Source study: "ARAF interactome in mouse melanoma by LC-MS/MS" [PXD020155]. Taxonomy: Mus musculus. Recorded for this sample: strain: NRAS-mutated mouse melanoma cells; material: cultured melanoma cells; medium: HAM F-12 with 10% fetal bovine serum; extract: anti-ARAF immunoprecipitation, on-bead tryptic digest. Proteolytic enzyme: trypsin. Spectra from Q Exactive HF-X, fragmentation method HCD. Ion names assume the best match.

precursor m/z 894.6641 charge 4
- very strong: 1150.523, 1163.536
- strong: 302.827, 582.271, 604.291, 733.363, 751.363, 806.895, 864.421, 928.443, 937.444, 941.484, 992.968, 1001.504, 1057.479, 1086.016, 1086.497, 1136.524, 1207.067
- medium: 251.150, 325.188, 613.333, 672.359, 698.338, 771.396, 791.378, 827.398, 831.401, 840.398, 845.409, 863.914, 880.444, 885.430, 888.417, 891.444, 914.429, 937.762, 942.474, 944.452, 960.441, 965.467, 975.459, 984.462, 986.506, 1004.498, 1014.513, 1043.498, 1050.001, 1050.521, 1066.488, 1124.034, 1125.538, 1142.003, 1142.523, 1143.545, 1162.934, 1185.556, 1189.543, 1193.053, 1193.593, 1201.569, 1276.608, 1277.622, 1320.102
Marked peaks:
- 604.291: y5
- 751.363: y6
- 937.444: y7
- 1066.488: y8
- 1163.536: y9
- 582.271: y9^2+
- 1276.608: y10
- 613.333: b5
- 733.363: b12^2+
- 806.895: b13^2+
- 863.914: b14^2+
- 928.443: b15^2+
- 992.968: b16^2+
- 1057.479: b17^2+
- 1150.523: b19^2+
- 1207.067: b20^2+
- 1320.102: b22^2+
- 944.452: b8-NH3
- 984.462: b16-NH3^2+
- 1142.003: b19-NH3^2+
- 864.421: b14^2+ iso1
- 1277.622: y10 iso1
Potential peptides: {"RDLIDNSFNRYAFNEEEGELPEWFAQEEK": 0.90}
Modified residues: none; Calculated mass: 3574.6277 Da; Precursor mass error: -0.1 ppm; Share of listed intensity explained: 54%; Bond coverage: 13 of 28; Protein match: pre-rRNA 2'-O-ribose RNA methyltransferase FTSJ3 (Ftsj3, Q9DBE9); Position in protein: 673-701; Taxon: Mus musculus; Residues whose order the peaks leave open: R1-D5, N6-A12, G18-E19, A25-K29